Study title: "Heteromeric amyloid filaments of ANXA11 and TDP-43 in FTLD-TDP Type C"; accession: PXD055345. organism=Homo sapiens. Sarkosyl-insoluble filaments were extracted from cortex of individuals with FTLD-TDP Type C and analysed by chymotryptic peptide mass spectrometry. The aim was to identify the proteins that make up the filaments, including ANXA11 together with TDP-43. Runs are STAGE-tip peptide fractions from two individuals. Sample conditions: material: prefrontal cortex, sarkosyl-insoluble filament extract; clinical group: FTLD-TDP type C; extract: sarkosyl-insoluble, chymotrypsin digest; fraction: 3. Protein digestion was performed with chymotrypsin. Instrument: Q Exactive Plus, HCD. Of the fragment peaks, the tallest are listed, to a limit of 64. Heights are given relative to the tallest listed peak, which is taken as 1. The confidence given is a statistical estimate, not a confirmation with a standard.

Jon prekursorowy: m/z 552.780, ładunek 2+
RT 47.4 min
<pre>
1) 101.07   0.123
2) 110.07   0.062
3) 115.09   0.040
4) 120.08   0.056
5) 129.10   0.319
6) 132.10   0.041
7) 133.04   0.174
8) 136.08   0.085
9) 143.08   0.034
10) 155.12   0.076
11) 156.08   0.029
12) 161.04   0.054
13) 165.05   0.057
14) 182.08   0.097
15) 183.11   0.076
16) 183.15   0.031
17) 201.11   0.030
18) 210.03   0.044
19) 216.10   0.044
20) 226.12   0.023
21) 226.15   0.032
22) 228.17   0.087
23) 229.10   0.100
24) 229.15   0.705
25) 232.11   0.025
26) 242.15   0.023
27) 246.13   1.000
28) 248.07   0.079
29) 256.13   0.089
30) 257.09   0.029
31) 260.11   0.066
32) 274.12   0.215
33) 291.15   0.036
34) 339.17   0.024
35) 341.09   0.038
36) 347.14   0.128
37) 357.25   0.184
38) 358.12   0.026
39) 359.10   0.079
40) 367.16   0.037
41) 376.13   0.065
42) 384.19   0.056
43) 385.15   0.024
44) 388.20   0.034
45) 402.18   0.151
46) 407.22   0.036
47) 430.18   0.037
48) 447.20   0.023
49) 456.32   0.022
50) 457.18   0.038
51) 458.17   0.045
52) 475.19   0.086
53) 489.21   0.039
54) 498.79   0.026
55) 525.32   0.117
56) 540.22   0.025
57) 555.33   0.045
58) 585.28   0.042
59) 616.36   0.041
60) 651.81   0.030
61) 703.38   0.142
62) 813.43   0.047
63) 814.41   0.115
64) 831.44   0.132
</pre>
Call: C[Carbamidomethyl]LQSC[Carbamidomethyl]VKPL - 0.99
PTMs: carbamidomethylation on C1 and carbamidomethylation on C5 | Molecular formula: C46H81N13O14S2 | Share of listed intensity explained: 64% | Bonds covered: 7 of 8 | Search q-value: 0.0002 | Neutral mass: 1103.545 Da
Fragment annotation:
- Q immonium, 101.07
- y1, 132.10
- a1, 133.04
- internal QS, 216.10
- internal KP, 226.15
- internal VK, 228.17
- y2, 229.15
- internal C[Carbamidomethyl]V-CO, 232.11
- internal LQ, 242.15
- a2, 246.13
- internal SC[Carbamidomethyl], 248.07
- internal C[Carbamidomethyl]V, 260.11
- b2, 274.12
- internal SC[Carbamidomethyl]V, 347.14
- y3, 357.25
- internal QSC[Carbamidomethyl]-H2O, 358.12
- internal QSC[Carbamidomethyl], 376.13
- b3-NH3, 385.15
- internal C[Carbamidomethyl]VK, 388.20
- b3, 402.18
- y7-H2O²⁺, 407.22
- y4, 456.32
- b4, 489.21
- y6, 703.38
- y7-H2O, 813.43
- y7-NH3, 814.41
- y7, 831.44